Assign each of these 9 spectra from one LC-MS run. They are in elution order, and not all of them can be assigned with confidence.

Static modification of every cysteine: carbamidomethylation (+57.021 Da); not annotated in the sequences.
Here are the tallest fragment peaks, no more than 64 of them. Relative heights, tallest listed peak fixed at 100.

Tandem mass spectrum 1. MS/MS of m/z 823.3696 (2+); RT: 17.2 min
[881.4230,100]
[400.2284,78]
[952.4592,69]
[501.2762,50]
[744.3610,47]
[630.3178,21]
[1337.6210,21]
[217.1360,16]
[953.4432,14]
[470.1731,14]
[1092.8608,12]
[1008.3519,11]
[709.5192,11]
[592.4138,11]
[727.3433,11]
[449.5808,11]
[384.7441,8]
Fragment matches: {"y(4)": 400.2284, "y(5) +T": 501.2762, "y(6) +E": 630.3178, "y(7) +N": 744.3610, "y(8) +H": 881.4230, "y(9) +A": 952.4592, "y(13)-CH4SO": 1337.6210, "a(2)": 217.1360}
First choice: LMSSM[Oxidation]QAHNETPAGR
Assignment confidence: uncertain, 55%
Other contenders: LM[Oxidation]SSMQAHNETPAGR, outside chance, 35%
The doubt is over which residue is modified.
Organism: Leishmania mexicana

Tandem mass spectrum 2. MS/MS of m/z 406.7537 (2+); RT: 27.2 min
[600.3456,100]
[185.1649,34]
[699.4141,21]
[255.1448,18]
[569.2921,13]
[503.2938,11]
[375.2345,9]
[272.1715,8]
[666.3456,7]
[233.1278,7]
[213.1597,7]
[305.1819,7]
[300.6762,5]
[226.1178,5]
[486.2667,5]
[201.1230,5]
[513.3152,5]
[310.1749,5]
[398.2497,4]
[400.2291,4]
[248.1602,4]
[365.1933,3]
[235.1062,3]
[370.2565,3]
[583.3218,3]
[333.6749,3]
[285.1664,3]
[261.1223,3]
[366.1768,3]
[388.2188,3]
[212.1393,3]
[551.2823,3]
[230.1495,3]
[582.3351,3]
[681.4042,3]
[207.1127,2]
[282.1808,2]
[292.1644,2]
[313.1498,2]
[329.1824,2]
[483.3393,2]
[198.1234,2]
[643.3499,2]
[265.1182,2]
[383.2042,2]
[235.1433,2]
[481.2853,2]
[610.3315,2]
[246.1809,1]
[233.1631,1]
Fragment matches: {"y(2) +PR": 272.1715, "y(3) +Q": 400.2291, "y(4) +I": 513.3152, "y(5) +S": 600.3456, "y(5)++": 300.6762, "y(6) +V": 699.4141, "b(2) +IV": 213.1597, "y(2)-NH3": 255.1448, "y(3)-NH3": 383.2042, "y(5)-H2O": 582.3351, "y(5)-NH3": 583.3218, "y(5)-NH3++": 292.1644, "y(6)-H2O": 681.4042, "b(3)-H2O": 282.1808, "a(2)": 185.1649, "internal QP-CO": 198.1234, "internal SI": 201.1230, "internal QP": 226.1178, "internal SIQ": 329.1824}
First choice: IVSIQPR
Assignment confidence: secure, 99%
Elemental formula: C36H65N11O10
Organism: Leishmania mexicana

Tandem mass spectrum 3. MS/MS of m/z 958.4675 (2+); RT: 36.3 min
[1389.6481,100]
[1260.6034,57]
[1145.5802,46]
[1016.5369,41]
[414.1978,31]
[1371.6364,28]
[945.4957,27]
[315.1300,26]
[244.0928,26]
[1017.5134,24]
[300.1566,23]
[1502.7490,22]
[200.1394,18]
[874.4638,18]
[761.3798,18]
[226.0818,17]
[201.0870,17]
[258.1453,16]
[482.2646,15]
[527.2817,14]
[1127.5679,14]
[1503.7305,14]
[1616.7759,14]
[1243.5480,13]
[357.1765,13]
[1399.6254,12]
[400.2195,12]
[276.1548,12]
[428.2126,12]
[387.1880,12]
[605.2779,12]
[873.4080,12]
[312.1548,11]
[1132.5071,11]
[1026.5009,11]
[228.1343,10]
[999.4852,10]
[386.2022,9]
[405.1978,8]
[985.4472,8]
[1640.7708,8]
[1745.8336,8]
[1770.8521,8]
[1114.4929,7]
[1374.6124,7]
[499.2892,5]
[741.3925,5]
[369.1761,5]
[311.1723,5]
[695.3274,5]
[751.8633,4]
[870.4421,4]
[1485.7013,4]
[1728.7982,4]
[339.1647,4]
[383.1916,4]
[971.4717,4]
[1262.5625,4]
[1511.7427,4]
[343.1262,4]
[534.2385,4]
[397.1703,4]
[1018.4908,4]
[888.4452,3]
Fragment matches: {"y(2) +EK": 276.1548, "y(3) +E": 405.1978, "y(4) +E": 534.2385, "y(5) +A": 605.2779, "y(6) +R": 761.3798, "y(7) +L": 874.4638, "y(8) +A": 945.4957, "y(9) +A": 1016.5369, "y(10) +E": 1145.5802, "y(11) +D": 1260.6034, "y(12) +E": 1389.6481, "y(12)++": 695.3274, "y(13) +I": 1502.7490, "y(13)++": 751.8633, "y(14) +N": 1616.7759, "y(15) +E": 1745.8336, "y(15)++": 873.4080, "b(3) +VAE": 300.1566, "b(4) +N": 414.1978, "b(5) +I": 527.2817, "b(14)": 1511.7427, "b(15) +E": 1640.7708, "y(2)-H2O": 258.1453, "y(3)-H2O": 387.1880, "y(10)-H2O": 1127.5679, "y(12)-H2O": 1371.6364, "y(13)-NH3": 1485.7013, "y(15)-NH3": 1728.7982, "b(4)-NH3": 397.1703, "a(4)": 386.2022, "a(5)": 499.2892, "internal NI-CO": 200.1394, "internal AE": 201.0870, "internal EN-H2O": 226.0818, "internal NI": 228.1343, "internal EN": 244.0928, "internal AEN": 315.1300, "internal ENI-H2O": 339.1647, "internal ENI": 357.1765, "internal AENI": 428.2126}
First choice: VAENIEDEAALRAEEEK
Assignment confidence: secure, 99%
Elemental formula: C79H130N22O33
Organism: Leishmania mexicana

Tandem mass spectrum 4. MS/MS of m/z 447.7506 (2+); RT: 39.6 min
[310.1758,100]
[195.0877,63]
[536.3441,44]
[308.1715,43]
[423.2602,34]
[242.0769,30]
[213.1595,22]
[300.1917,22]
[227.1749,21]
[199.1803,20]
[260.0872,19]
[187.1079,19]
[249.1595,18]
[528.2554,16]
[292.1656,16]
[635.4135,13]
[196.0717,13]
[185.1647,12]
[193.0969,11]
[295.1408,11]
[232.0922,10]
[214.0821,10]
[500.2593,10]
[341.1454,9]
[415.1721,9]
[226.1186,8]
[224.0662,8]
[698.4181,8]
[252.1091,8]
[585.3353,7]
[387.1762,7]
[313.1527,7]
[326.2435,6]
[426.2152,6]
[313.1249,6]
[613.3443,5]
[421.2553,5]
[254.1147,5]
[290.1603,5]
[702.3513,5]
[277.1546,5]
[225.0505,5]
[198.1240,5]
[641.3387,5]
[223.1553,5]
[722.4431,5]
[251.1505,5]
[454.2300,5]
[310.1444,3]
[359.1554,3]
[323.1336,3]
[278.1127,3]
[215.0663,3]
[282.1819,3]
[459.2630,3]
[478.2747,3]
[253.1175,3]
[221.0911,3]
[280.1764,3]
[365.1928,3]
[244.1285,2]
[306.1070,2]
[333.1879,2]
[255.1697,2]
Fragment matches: {"y(2) +YK": 310.1758, "y(3) +L": 423.2602, "y(4) +L": 536.3441, "y(5) +V": 635.4135, "y(6) +S": 722.4431, "b(3) +DGS": 260.0872, "b(4) +V": 359.1554, "y(2)-H2O": 292.1656, "b(3)-H2O": 242.0769, "b(4)-H2O": 341.1454, "b(5)-H2O": 454.2300, "a(3)": 232.0922, "internal GSV-H2O": 226.1186, "internal GSV": 244.1285, "internal SVL-H2O": 282.1819, "internal SVL": 300.1917, "internal VLL": 326.2435}
First choice: DGSVLLYK
Assignment confidence: secure, 99%
Elemental formula: C41H67N9O13
Organism: Leishmania mexicana

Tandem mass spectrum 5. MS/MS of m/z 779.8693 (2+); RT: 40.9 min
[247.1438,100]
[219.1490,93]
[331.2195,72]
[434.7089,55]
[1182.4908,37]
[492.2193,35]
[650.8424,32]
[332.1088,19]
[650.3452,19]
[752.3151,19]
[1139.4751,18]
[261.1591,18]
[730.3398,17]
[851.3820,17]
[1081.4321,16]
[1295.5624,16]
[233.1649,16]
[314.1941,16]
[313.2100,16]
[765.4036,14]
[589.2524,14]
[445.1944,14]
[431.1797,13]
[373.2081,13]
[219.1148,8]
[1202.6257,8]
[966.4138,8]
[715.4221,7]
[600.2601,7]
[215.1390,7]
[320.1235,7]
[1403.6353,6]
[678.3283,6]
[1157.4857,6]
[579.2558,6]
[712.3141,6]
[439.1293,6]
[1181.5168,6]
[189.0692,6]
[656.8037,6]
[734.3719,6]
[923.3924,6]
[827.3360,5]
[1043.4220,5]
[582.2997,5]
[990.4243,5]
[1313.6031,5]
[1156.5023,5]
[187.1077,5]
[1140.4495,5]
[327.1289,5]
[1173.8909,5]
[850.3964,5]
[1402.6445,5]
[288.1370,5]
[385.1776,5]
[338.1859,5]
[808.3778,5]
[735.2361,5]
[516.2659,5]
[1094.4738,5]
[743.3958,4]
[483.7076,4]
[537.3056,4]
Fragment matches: {"y(2) +RR": 331.2195, "y(6)++": 434.7089, "y(7)++ +D": 492.2193, "y(9)++ +TD": 600.2601, "y(10)++ +I": 656.8037, "y(11)++ +F": 730.3398, "b(2) +VF": 247.1438, "y(2)-H2O": 313.2100, "y(2)-NH3": 314.1941, "y(4)-NH3": 589.2524, "y(5)-NH3": 752.3151, "y(6)-H2O": 850.3964, "y(6)-NH3": 851.3820, "y(7)-NH3": 966.4138, "y(7)-NH3++": 483.7076, "y(8)-NH3": 1081.4321, "y(9)-H2O": 1181.5168, "y(9)-NH3": 1182.4908, "y(10)-NH3": 1295.5624, "a(2)": 219.1490, "internal IT": 215.1390, "internal FI-CO": 233.1649, "internal FI": 261.1591, "internal TDD": 332.1088, "internal TDDV": 431.1797, "internal YCD": 439.1293, "internal ITDD": 445.1944}
First choice: VFITDDVYCDRR
Assignment confidence: secure, 99%
Elemental formula: C67H103N19O22S
Organism: Leishmania mexicana

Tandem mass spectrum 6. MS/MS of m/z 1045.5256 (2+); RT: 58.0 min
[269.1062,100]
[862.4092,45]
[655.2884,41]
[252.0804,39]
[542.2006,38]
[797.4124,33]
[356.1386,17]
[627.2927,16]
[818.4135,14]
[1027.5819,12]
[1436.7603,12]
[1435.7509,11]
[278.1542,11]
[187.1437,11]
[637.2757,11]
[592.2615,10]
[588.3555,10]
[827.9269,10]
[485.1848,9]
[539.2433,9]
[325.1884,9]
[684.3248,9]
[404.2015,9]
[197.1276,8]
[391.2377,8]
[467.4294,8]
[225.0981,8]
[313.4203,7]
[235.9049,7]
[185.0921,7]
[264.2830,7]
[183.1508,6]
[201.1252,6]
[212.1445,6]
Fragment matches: {"y(2) +MK": 278.1542, "y(3) +L": 391.2377, "y(12)": 1435.7509, "b(2) +MH": 269.1062, "b(3) +S": 356.1386, "b(4) +E": 485.1848, "b(5) +G": 542.2006, "b(6) +I": 655.2884, "b(6)-H2O": 637.2757, "a(6)": 627.2927, "internal HS": 225.0981, "internal PLN": 325.1884, "y(12) 13C": 1436.7603}
First choice: MHSEGIPLNTQTYNLLMK
Assignment confidence: probable, 90%
Elemental formula: C91H148N24O28S2
Organism: Leishmania mexicana

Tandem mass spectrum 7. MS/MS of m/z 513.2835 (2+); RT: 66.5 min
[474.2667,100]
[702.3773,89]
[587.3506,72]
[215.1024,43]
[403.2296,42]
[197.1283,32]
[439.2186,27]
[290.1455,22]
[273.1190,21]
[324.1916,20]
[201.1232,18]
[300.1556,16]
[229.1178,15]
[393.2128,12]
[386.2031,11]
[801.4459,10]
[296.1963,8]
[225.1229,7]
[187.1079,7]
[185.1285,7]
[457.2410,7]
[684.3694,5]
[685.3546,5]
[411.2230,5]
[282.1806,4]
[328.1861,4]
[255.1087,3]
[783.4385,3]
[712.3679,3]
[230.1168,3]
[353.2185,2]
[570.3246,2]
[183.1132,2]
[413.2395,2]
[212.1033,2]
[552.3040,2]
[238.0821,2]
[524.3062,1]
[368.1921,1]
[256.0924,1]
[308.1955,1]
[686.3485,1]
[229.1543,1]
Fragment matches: {"y(4)": 474.2667, "y(5) +L": 587.3506, "y(6) +D": 702.3773, "y(7) +V": 801.4459, "b(2) +[Gln->pyro-Glu]-QL": 225.1229, "b(3) +V": 324.1916, "b(4) +D": 439.2186, "b(5) +L": 552.3040, "y(4)-NH3": 457.2410, "y(5)-NH3": 570.3246, "y(6)-H2O": 684.3694, "y(6)-NH3": 685.3546, "y(7)-H2O": 783.4385, "a(2)": 197.1283, "a(3)": 296.1963, "a(4)": 411.2230, "a(5)": 524.3062, "internal VD-CO": 187.1079, "internal DL-CO": 201.1232, "internal VD": 215.1024, "internal DL": 229.1178, "internal EAV": 300.1556, "internal LVD": 328.1861, "internal LEAV": 413.2395}
First choice: [Gln->pyro-Glu]-QLVDLEAVR
Assignment confidence: favoured, 75%
Other contenders: something else, outside chance, 25%

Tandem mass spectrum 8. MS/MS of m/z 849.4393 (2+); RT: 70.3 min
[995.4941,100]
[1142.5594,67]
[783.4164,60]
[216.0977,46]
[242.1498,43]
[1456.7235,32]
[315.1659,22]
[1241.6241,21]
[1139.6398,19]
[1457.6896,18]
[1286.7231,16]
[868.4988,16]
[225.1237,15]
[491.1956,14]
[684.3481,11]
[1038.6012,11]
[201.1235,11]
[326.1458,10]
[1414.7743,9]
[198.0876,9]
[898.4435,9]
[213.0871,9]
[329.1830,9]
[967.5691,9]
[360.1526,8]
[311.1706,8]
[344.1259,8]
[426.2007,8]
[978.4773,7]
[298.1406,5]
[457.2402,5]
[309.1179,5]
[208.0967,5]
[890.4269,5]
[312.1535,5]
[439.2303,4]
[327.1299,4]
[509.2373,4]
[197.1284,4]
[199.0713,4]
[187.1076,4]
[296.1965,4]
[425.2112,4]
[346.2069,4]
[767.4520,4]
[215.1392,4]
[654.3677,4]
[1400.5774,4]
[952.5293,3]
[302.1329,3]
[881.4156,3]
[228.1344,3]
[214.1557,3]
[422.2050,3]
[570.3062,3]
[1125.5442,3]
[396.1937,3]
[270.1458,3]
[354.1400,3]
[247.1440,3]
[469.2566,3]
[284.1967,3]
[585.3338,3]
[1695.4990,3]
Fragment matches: {"y(3) +FFR": 469.2566, "y(4) +T": 570.3062, "y(5) +N": 684.3481, "y(6) +V": 783.4164, "y(7) +D": 898.4435, "y(8) +P": 995.4941, "y(9) +F": 1142.5594, "y(10) +V": 1241.6241, "y(12) +SQ": 1456.7235, "b(2) +LQ": 242.1498, "b(3) +S": 329.1830, "b(4) +Q": 457.2402, "y(7)-NH3": 881.4156, "y(8)-NH3": 978.4773, "y(9)-NH3": 1125.5442, "b(2)-NH3": 225.1237, "b(3)-H2O": 311.1706, "b(3)-NH3": 312.1535, "b(4)-H2O": 439.2303, "a(2)": 214.1557, "internal QS-H2O": 198.0876, "internal PD": 213.0871, "internal QS": 216.0977, "internal QV": 228.1344, "internal VF": 247.1440, "internal SQV": 315.1659, "internal TFF": 396.1937, "internal PDVN": 426.2007}
First choice: LQSQVFPDVNTFFR
Assignment confidence: secure, 99%
Elemental formula: C79H116N20O22
Organism: Leishmania mexicana

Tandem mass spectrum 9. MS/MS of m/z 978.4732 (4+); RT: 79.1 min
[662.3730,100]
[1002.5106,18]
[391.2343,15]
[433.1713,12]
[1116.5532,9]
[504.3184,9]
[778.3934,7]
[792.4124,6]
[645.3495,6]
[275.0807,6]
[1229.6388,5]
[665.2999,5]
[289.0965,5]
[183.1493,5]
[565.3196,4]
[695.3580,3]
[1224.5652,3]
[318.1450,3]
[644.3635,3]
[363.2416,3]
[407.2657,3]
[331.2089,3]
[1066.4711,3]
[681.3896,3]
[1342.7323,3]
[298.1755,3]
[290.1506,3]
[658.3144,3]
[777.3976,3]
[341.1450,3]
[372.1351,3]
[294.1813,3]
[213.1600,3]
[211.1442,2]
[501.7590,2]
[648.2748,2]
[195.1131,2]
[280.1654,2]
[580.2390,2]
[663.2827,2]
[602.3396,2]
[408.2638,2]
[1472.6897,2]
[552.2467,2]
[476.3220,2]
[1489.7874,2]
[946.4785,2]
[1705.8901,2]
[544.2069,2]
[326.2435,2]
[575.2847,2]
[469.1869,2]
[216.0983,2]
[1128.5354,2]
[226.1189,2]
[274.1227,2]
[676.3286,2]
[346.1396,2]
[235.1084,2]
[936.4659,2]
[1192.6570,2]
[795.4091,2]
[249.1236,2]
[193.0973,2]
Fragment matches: {"y(3) +GVR": 331.2089, "y(5) +PH": 565.3196, "y(6) +P": 662.3730, "y(7) +D": 777.3976, "y(9) +PQ": 1002.5106, "y(9)++": 501.7590, "y(10) +N": 1116.5532, "y(11) +L": 1229.6388, "y(12) +L": 1342.7323, "y(13) +F": 1489.7874, "b(2) +NC": 275.0807, "b(3) +P": 372.1351, "b(4) +P": 469.1869, "b(7) +PVL": 778.3934, "b(9) +CQ": 1066.4711, "y(6)-NH3": 645.3495, "b(6)-NH3": 648.2748, "internal PI-CO": 183.1493, "internal PP": 195.1131, "internal PI": 211.1442, "internal VL": 213.1600, "internal NT": 216.0983, "internal QP": 226.1189, "internal FT": 249.1236, "internal LC": 274.1227, "internal PIS-H2O": 280.1654, "internal CQ": 289.0965, "internal PPV": 294.1813, "internal PIS": 298.1755, "internal PGY": 318.1450, "internal PQD": 341.1450, "internal PPPV": 391.2343, "internal PPVL": 407.2657, "internal PGYD": 433.1713, "internal PPPVL": 504.3184, "internal PISYN": 575.2847, "internal PGYDF": 580.2390, "internal PISYNT": 676.3286, "internal PPVLCQ": 695.3580}
First choice: NCPPPVLCQPGYDFTPISYNTFLLNPQDPPHGVR
Assignment confidence: probable, 90%
Elemental formula: C177H260N46O51S2
Organism: Leishmania mexicana

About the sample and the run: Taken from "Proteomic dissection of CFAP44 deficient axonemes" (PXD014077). Sample organism: Leishmania mexicana MHOM/GT/2001/U1103. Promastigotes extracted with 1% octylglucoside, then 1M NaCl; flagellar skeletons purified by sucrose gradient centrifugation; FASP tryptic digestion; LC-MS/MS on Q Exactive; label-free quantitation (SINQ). Sample conditions: strain: MHOM/GT/2001/U1103 Cas9 T7; material: flagellar skeletons (axonemes) of promastigotes; genotype: parental (Cas9 T7); extract: detergent- and salt-insoluble flagellar skeleton fraction. enzyme=trypsin. Instrument: Q Exactive; fragmentation: HCD.